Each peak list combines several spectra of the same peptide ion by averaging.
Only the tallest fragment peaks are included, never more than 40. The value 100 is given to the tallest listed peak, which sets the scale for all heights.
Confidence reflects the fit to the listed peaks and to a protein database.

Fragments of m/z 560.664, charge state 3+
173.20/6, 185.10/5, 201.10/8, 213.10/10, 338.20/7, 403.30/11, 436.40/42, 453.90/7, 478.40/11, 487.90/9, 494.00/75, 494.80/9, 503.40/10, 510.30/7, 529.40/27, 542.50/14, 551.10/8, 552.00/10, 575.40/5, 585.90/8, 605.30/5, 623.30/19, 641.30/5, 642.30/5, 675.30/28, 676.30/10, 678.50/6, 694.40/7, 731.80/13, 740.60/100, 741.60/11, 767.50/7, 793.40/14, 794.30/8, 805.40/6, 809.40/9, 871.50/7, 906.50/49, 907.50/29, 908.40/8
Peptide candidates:
1. SLPVLLADPVLC[Carbamidomethyl]AIAK (prob. 99%)
Elemental formula: C77H134N18O21S
Matched intensity: 72%
Bonds covered: 8 of 15
Ion assignments: 173.20 a2; 338.20 y6^2+; 436.40 y8^2+; 453.90 b9^2+; 494.00 y9^2+; 503.40 b10^2+; 510.30 b5; 529.40 y10^2+; 585.90 y11^2+; 605.30 b6-18; 623.30 b6; 675.30 y6; 676.30 y6 isotope; 694.40 b7; 740.60 y14^2+; 767.50 b15^2+; 809.40 b8; 871.50 y8; 906.50 b9; 907.50 b9 isotope

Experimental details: This one is from Rattus norvegicus. Method used for fragmentation: CID. Fragment masses are of low resolution, good to about 0.5 m/z.